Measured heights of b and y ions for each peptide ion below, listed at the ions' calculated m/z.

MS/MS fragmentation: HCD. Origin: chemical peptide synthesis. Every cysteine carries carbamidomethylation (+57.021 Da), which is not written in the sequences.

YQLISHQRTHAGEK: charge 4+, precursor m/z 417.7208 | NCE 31
575.789[1.00] "y10^2"
632.331[0.37] "y11^2"
181.096[0.31] "y5^3"
632.831[0.23] "b10^2"
532.273[0.22] "y9^2"
463.744[0.15] "y8^2"
292.129[0.14] "b2"
384.195[0.14] "y10^3"
421.890[0.14] "y11^3"
147.113[0.12] "y1"
459.585[0.11] "y12^3"
404.214[0.10] "y4"
333.177[0.09] "y3"
422.223[0.07] "b10^3"
355.185[0.05] "y9^3"
688.873[0.05] "y12^2"
405.213[0.04] "b3"
926.480[0.04] "y8"
399.714[0.03] "y7^2"
541.273[0.03] "y5"
642.321[0.03] "y6"
276.155[0.02] "y2"

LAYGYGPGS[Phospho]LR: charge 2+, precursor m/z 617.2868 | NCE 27
666.297[1.00] "y6"
886.382[0.80] "y8"
525.226[0.69] "y9^2"
609.276[0.47] "y5"
185.128[0.43] "b2"
1049.445[0.36] "y9"
829.360[0.35] "y7"
405.213[0.32] "b4"
415.184[0.24] "y7^2"
288.203[0.19] "y2"
348.192[0.14] "b3"
175.119[0.12] "y1"
1120.482[0.12] "y10"
455.201[0.09] "y3"
625.298[0.06] "b6"
333.652[0.05] "y6^2"
560.745[0.05] "y10^2"
443.695[0.04] "y8^2"
512.223[0.04] "y4"
305.141[0.03] "y5^2"

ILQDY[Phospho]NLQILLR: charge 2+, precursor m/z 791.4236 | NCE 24
678.340[1.00] "y10^2"
401.287[0.34] "y3"
1227.613[0.34] "y9"
734.882[0.30] "y11^2"
642.430[0.19] "y5"
514.371[0.18] "y4"
288.203[0.14] "y2"
175.119[0.13] "y1"
227.175[0.13] "b2"
355.234[0.13] "b3"
869.557[0.10] "y7"
1112.586[0.10] "y8"
1181.560[0.09] "b9"
755.514[0.07] "y6"
1068.476[0.07] "b8"
827.333[0.06] "b6"
940.418[0.06] "b7"
470.261[0.05] "b4"
1294.644[0.04] "b10"
1355.672[0.04] "y10"
713.291[0.03] "b5"
1407.728[0.03] "b11"

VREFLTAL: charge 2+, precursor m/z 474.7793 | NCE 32
132.102[1.00] "y1"
746.420[0.80] "b6"
817.457[0.76] "b7"
203.139[0.65] "y2"
645.372[0.58] "b5"
532.288[0.48] "b4"
373.713[0.08] "b6^2"
385.219[0.07] "b3"
256.177[0.05] "b2"
304.187[0.04] "y3"
409.232[0.03] "b7^2"

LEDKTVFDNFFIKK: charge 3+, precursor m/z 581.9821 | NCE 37
275.208[1.00] "y2"
535.360[0.54] "y4"
147.113[0.45] "y1"
243.134[0.44] "b2"
388.292[0.41] "y3"
1058.567[0.22] "y8"
587.304[0.20] "b5"
682.429[0.19] "y5"
796.472[0.18] "y6"
911.499[0.17] "y7"
486.256[0.14] "b4"
686.372[0.13] "b6"
358.161[0.12] "b3"
1157.635[0.11] "y9"
1258.683[0.10] "y10"
341.718[0.06] "y5^2"
948.467[0.05] "b8"
1062.510[0.05] "b9"
398.739[0.04] "y6^2"
529.787[0.04] "y8^2"
833.440[0.04] "b7"
268.184[0.03] "y4^2"
693.893[0.03] "y11^2"
751.406[0.03] "y12^2"
474.737[0.02] "b8^2"
815.927[0.02] "y13^2"
1209.579[0.02] "b10"
629.845[0.01] "y10^2"

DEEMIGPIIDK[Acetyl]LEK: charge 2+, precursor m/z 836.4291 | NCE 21
1054.614[1.00] "y9"
505.160[0.39] "b4"
997.593[0.33] "y8"
374.119[0.29] "b3"
618.244[0.28] "b5"
1167.698[0.22] "y10"
675.265[0.12] "b6"
245.077[0.06] "b2"
674.372[0.06] "y5"
714.394[0.05] "y12^2"
787.456[0.05] "y6"
649.873[0.04] "y11^2"
1298.739[0.04] "y11"
584.353[0.03] "y10^2"
885.402[0.01] "b8"

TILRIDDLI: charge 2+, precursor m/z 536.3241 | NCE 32
827.462[1.00] "b7"
940.546[0.37] "b8"
857.509[0.32] "y7"
132.102[0.24] "y1"
215.139[0.07] "b2"
712.435[0.07] "b6"
484.324[0.04] "b4"
744.425[0.04] "y6"
245.186[0.03] "y2"
414.235[0.03] "b7^2"
328.223[0.01] "b3"

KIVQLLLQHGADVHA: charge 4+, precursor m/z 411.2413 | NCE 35
353.667[1.00] "y7^2"
227.114[0.96] "y2"
474.238[0.61] "y9^2"
326.182[0.59] "y3"
706.327[0.52] "y7"
469.313[0.49] "b4"
569.268[0.49] "y6"
341.255[0.47] "b3"
582.397[0.40] "b5"
530.780[0.28] "y10^2"
242.186[0.22] "b2"
417.696[0.16] "y8^2"
235.160[0.10] "b4^2"
441.209[0.07] "y4"
512.246[0.06] "y5"
316.495[0.03] "y9^3"
651.352[0.03] "y12^2"
695.481[0.02] "b6"